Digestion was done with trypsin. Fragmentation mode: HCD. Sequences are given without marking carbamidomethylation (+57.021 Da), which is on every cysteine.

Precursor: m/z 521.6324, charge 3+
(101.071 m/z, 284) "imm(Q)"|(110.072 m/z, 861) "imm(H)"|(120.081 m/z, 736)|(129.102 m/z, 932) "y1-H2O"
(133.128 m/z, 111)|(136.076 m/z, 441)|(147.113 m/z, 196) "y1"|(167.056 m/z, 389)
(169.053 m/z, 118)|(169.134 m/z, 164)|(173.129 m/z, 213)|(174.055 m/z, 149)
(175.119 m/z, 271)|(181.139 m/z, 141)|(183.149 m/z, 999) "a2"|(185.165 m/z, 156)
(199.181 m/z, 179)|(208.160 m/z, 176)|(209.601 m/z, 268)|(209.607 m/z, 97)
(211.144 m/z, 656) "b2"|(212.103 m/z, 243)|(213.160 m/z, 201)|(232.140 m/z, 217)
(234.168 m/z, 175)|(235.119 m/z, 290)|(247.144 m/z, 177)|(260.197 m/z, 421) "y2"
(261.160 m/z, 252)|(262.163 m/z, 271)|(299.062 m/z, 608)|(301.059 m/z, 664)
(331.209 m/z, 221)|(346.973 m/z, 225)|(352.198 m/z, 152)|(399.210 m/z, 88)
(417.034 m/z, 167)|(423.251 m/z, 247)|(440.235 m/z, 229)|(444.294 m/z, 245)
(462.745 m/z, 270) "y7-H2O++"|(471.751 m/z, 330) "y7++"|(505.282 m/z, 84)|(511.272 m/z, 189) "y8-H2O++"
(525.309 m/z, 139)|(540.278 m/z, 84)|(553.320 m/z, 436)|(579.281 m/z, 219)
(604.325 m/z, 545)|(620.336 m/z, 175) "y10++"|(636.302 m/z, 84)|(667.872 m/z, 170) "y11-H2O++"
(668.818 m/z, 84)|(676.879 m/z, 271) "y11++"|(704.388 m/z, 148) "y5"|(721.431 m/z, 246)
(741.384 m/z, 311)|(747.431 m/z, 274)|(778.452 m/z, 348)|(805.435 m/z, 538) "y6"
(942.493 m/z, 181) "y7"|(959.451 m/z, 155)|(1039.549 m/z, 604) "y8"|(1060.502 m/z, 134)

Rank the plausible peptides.
LPLVTPHTQCRLK
Confidence in the match: high

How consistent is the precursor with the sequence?
Expected m/z 521.6327; deviation -0.6 ppm.

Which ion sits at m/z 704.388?
The peak at m/z 704.388 is the ion y5, which here means the last 5 residues (QCRLK), charge 1+.

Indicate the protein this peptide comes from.
26S proteasome regulatory subunit 4 (PSMC1, P62191), residues 49 to 61.